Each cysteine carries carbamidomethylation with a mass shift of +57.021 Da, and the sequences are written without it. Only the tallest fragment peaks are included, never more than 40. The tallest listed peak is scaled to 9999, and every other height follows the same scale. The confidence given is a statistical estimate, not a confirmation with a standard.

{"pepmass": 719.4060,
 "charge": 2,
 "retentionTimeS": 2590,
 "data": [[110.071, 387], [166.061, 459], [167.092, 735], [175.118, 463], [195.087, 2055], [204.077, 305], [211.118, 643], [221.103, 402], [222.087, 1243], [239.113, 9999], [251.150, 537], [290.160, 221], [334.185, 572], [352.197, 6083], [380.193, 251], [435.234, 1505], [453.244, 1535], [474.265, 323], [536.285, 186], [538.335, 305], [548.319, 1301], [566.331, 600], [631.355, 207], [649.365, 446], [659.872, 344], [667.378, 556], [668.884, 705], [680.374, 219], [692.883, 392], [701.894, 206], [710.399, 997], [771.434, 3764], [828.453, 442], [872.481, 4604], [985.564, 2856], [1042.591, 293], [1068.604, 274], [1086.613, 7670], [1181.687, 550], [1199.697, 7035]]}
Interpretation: THLTITPTVLGER (99%)
Chemical formula: C63H108N18O20 | Calculated monoisotopic mass: 1436.7987 Da | Mass error: -0.9 ppm | Matched intensity: 88% | Backbone bonds with an ion: 8 of 12 | From protein: Sedoheptulokinase (SHPK, Q9UHJ6) | Residues whose order the peaks leave open: P7-V9, L10-E12
Peak assignments: immonium H (110.07) | y1 (175.12) | a2 (211.12) | b2-H2O (221.10) | b2 (239.11) | internal HL (251.15) | b3-H2O (334.19) | b3 (352.20) | b4-H2O (435.23) | b4 (453.24) | y4 (474.27) | a5 (538.34) | b5-H2O (548.32) | b5 (566.33) | b6-H2O (649.37) | y12-H2O²⁺ (659.87) | b6 (667.38) | y12²⁺ (668.88) | prec-H2O²⁺ (710.40) | y7 (771.43) | y8 (872.48) | y9 (985.56) | y10-H2O (1068.60) | y10 (1086.61) | y11-H2O (1181.69) | y11 (1199.70)

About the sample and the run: The specimen is from Homo sapiens. Fragmentation by HCD.